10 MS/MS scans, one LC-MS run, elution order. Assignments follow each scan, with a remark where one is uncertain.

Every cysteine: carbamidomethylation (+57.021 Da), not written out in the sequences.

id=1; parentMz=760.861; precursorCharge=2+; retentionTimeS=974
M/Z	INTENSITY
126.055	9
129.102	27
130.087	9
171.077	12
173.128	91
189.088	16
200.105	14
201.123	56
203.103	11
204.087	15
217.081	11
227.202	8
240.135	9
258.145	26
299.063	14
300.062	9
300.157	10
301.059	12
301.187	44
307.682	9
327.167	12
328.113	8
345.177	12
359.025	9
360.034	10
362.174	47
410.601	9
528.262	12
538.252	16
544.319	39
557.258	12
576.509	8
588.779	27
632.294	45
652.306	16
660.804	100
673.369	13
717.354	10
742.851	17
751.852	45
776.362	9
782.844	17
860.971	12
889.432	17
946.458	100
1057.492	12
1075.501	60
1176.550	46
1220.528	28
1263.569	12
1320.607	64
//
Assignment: SLGSTEGESESRPGK, 0.99
Elemental formula: C60H101N19O27
Species: Homo sapiens
Labelled peaks: 660.804 [y13^2]; 946.458 [y9]; 173.128 [a2]; 1320.607 [y13]; 1075.501 [y10]; 201.123 [b2]; 1176.550 [y11]; 632.294 [b7]; 751.852 [prec-H2O^2]; 301.187 [y3]; 544.319 [y5]; 1220.528 [b12]; 129.102 [y1-H2O]; 588.779 [y11^2]; 258.145 [b3]; 889.432 [y8]; 538.252 [y10^2]; 189.088 [internal-ST]; 673.369 [y6]; 557.258 [b6-H2O]; 1263.569 [y12]; 1057.492 [y10-H2O]; 327.167 [b4-H2O]; 171.077 [internal-ST-H2O]; 345.177 [b4]; 217.081 [internal-ES]; 717.354 [y14^2]; 130.087 [y1-NH3]; 240.135 [b3-H2O]

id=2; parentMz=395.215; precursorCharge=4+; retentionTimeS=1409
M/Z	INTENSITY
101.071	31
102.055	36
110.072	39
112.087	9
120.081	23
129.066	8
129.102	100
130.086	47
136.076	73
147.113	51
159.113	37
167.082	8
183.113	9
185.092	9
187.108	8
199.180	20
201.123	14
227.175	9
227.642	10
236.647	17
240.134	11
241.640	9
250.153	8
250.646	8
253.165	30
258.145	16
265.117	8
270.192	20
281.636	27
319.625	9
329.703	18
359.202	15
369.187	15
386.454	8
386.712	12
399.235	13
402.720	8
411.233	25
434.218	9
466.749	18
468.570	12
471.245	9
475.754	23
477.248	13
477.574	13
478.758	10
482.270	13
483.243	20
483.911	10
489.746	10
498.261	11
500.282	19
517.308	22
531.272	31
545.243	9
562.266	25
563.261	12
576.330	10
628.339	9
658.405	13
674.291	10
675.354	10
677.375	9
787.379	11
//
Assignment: LRETQEYNRIQK, 0.99
Elemental formula: C67H112N22O22
Species: Homo sapiens
Labelled peaks: 129.102 [y1-H2O]; 136.076 [imm. Y]; 147.113 [y1]; 130.086 [y1-NH3]; 102.055 [imm. E]; 531.272 [y8-NH3^2]; 101.071 [imm. Q]; 253.165 [b2-NH3]; 411.233 [y6^2]; 475.754 [y7^2]; 270.192 [b2]; 500.282 [b4]; 466.749 [y7-H2O^2]; 329.703 [y5^2]; 258.145 [y2-NH3]; 658.405 [y5]; 482.270 [b4-H2O]; 399.235 [b3]; 628.339 [b5]; 112.087 [imm. R-NH3]; 241.640 [b4-H2O^2]; 250.646 [b4^2]; 402.720 [y6-NH3^2]

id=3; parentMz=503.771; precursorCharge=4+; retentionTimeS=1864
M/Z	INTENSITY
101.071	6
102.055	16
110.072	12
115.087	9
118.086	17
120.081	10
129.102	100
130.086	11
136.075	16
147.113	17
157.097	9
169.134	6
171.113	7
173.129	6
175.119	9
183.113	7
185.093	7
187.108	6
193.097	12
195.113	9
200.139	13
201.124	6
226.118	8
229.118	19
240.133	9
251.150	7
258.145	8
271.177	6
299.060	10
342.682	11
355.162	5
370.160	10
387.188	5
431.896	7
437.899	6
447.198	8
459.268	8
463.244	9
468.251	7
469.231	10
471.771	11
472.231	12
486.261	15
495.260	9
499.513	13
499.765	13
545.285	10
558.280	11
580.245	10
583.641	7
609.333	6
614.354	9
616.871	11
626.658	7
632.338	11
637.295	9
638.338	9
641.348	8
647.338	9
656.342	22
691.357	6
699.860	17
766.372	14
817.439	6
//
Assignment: EEVKSPVKEEEKPQEVK, 0.60 / other, 0.40
Labelled peaks: 129.102 [y1-H2O]; 147.113 [y1]; 102.055 [a1]; 486.261 [b4]; 499.513 [prec-NH3^4]; 499.765 [prec-NH3^4+i]; 558.280 [y9^2]; 130.086 [y1-NH3]; 469.231 [b4-NH3]; 468.251 [b4-H2O]; 101.071 [imm. Q]

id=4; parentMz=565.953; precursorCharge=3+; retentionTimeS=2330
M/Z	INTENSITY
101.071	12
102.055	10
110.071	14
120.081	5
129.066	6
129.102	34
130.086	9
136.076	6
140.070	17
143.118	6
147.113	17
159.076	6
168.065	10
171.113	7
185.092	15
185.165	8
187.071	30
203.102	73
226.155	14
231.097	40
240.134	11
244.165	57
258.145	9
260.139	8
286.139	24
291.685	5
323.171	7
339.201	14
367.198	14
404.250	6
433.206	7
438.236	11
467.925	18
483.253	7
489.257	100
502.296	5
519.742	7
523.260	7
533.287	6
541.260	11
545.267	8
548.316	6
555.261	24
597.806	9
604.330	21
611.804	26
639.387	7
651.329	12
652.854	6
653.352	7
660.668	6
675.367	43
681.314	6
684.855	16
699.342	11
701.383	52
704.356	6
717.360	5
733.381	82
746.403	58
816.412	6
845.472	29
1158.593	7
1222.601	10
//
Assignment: TEPGARM[Oxidation]GPGSGPGALPK, 0.90
Elemental formula: C71H118N22O24S
Species: Homo sapiens
Labelled peaks: 489.257 [y16^3]; 733.381 [y16^2]; 203.102 [a2]; 244.165 [y2]; 701.383 [y16-CH4SO^2]; 231.097 [b2]; 129.102 [y1-H2O]; 147.113 [y1]; 684.855 [y15^2]; 339.201 [internal-PGAL]; 226.155 [y2-H2O]; 102.055 [imm. E]; 130.086 [y1-NH3]; 639.387 [y7]; 653.352 [y15-CH4SO^2+i]; 652.854 [y15-CH4SO^2]; 291.685 [y6^2]

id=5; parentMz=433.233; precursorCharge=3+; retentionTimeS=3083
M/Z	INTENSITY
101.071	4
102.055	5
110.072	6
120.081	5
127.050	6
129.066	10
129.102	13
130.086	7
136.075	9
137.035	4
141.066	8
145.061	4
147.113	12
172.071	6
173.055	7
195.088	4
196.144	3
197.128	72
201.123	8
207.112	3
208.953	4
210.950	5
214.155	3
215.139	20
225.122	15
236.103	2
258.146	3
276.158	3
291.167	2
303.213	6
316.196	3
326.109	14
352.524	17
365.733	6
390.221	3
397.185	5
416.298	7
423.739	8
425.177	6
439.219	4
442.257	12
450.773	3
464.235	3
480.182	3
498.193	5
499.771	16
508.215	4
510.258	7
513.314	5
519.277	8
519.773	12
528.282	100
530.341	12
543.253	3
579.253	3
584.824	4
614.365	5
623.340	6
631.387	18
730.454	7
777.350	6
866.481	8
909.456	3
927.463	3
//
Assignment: not identified

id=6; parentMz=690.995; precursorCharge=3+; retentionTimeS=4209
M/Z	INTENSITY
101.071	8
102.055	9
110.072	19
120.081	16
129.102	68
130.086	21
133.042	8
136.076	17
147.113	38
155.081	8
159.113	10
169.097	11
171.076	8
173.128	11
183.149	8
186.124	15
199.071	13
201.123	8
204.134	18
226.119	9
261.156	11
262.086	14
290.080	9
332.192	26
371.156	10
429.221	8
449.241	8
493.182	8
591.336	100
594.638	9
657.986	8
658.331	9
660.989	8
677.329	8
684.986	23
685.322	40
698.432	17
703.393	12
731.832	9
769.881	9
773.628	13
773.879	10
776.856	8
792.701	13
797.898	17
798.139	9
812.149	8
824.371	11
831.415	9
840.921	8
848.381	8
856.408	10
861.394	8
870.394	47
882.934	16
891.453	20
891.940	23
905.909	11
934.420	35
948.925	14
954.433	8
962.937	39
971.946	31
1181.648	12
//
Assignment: CETCDRYISGRVLEAGGK, 0.90
Elemental formula: C84H139N27O30S2
Species: Homo sapiens
Labelled peaks: 129.102 [y1-H2O]; 870.394 [b14^2]; 685.322 [prec-NH3^3]; 962.937 [b17^2]; 147.113 [y1]; 934.420 [b16^2]; 332.192 [y4]; 684.986 [prec-H2O^3]; 130.086 [y1-NH3]; 891.453 [y16^2]; 204.134 [y2]; 136.076 [imm. Y]; 882.934 [y16-NH3^2]; 186.124 [y2-H2O]; 262.086 [a2]; 703.393 [y13^2]; 261.156 [y3]; 905.909 [b15^2]; 173.128 [internal-IS-CO]; 594.638 [y16^3]; 290.080 [b2]; 102.055 [imm. E]; 840.921 [y15^2]; 493.182 [b7^2]; 133.042 [a1]; 861.394 [b14-H2O^2]; 954.433 [b17-NH3^2]; 201.123 [internal-IS]

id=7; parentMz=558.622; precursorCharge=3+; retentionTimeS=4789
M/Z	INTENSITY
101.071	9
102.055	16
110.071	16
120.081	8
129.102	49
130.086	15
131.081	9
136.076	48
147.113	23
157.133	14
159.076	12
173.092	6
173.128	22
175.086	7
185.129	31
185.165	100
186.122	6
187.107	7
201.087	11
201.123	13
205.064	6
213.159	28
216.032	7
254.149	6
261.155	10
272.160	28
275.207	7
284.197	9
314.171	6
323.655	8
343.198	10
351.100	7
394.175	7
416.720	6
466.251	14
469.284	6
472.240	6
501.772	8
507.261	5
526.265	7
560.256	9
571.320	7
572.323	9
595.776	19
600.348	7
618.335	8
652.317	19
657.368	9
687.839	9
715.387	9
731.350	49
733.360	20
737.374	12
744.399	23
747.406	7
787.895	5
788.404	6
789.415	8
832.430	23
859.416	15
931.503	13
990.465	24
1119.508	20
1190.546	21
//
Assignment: VISALAEMDSGPNKNK, 0.99
Elemental formula: C70H120N20O25S
Species: Homo sapiens
Labelled peaks: 185.165 [a2]; 129.102 [y1-H2O]; 731.350 [y14^2]; 185.129 [internal-AL]; 272.160 [internal-ISA]; 213.159 [b2]; 990.465 [y9]; 744.399 [y7]; 147.113 [y1]; 173.128 [internal-IS-CO]; 1190.546 [y11]; 1119.508 [y10]; 652.317 [y12^2]; 595.776 [y11^2]; 102.055 [imm. E]; 130.086 [y1-NH3]; 157.133 [internal-AL-CO]; 201.123 [internal-IS]; 159.076 [internal-SA]; 201.087 [internal-AE]; 343.198 [internal-SALA]; 261.155 [y2]; 687.839 [y13^2]; 657.368 [y6]; 560.256 [y10^2]; 131.081 [y2^2]; 600.348 [y5]; 173.092 [internal-AE-CO]; 788.404 [y15^2+i]; 314.171 [internal-LAE]; 254.149 [internal-ISA-H2O]; 787.895 [y15^2]

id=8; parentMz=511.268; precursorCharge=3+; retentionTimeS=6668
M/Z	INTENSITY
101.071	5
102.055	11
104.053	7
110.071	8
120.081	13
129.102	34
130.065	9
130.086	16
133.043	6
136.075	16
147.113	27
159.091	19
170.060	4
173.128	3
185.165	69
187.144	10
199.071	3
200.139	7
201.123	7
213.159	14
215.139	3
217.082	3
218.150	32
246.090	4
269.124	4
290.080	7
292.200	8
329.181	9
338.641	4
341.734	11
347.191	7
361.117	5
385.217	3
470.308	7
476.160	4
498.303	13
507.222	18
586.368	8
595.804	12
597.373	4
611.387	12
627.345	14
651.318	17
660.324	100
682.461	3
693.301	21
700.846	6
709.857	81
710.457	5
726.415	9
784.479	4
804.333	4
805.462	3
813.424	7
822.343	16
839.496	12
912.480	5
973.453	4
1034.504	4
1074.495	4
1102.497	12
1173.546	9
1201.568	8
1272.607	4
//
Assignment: LVERLVEWCEAK, 0.99
Elemental formula: C68H110N18O20S
Species: Homo sapiens
Labelled peaks: 660.324 [y10^2]; 709.857 [y11^2]; 185.165 [a2]; 129.102 [y1-H2O]; 218.150 [y2]; 147.113 [y1]; 693.301 [y5]; 159.091 [imm. W]; 507.222 [y4]; 651.318 [y10-H2O^2]; 822.343 [y6]; 130.086 [y1-NH3]; 213.159 [b2]; 498.303 [b4]; 611.387 [b5]; 595.804 [y9^2]; 839.496 [b7]; 102.055 [imm. E]; 329.181 [y3-H2O]; 200.139 [y2-H2O]; 290.080 [internal-CE]; 201.123 [y2-NH3]; 470.308 [a4]; 347.191 [y3]; 133.043 [imm. C(cam)]; 700.846 [y11-H2O^2]; 710.457 [b6]; 361.117 [internal-CEA]; 338.641 [y5-NH3^2]; 1034.504 [y8]; 476.160 [internal-EWC]; 804.333 [y6-H2O]; 682.461 [a6]; 385.217 [internal-VER]

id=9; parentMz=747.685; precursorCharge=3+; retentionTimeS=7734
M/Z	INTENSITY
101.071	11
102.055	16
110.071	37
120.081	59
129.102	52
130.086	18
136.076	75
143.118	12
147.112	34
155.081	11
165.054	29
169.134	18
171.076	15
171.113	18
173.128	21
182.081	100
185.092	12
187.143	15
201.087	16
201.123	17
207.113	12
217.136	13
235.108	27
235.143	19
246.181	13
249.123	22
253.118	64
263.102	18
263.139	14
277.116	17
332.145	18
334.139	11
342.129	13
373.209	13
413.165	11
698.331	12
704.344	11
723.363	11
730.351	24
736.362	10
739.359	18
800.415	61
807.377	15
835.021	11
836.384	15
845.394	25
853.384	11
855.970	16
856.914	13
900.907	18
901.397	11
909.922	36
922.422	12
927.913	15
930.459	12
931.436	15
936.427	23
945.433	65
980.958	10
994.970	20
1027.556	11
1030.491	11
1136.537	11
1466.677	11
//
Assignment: no reliable match

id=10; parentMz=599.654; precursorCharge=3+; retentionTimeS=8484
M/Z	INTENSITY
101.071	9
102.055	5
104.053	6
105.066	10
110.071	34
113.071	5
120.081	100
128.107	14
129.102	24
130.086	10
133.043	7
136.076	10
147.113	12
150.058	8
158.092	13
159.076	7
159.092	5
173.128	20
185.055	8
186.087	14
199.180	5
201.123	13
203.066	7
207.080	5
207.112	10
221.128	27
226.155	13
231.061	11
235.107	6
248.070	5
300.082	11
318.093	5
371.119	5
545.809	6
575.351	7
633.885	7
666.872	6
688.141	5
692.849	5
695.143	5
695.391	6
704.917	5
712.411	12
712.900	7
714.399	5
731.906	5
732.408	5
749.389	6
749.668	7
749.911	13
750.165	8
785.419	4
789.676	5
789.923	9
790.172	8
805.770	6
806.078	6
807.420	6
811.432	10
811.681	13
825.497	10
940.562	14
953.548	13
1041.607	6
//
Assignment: DDSAAAPKTPWGINIIK, 0.90
Elemental formula: C81H129N21O25
Species: Homo sapiens
Labelled peaks: 129.102 [y1-H2O]; 940.562 [y8]; 147.113 [y1]; 231.061 [b2]; 300.082 [b3-H2O]; 130.086 [y1-NH3]; 633.885 [y11^2]; 203.066 [a2]; 1041.607 [y9]; 159.092 [imm. W]; 704.917 [y13^2]; 371.119 [b4-H2O]; 318.093 [b3]

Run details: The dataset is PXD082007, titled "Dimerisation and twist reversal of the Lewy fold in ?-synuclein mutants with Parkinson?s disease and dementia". Species of origin: Homo sapiens. Conditions of this sample: material: brain; extract: sarkosyl-insoluble fraction; method: label-free LC-MS/MS, Q Exactive Plus. Proteins were cut into peptides with trypsin. Fragmentation method: HCD.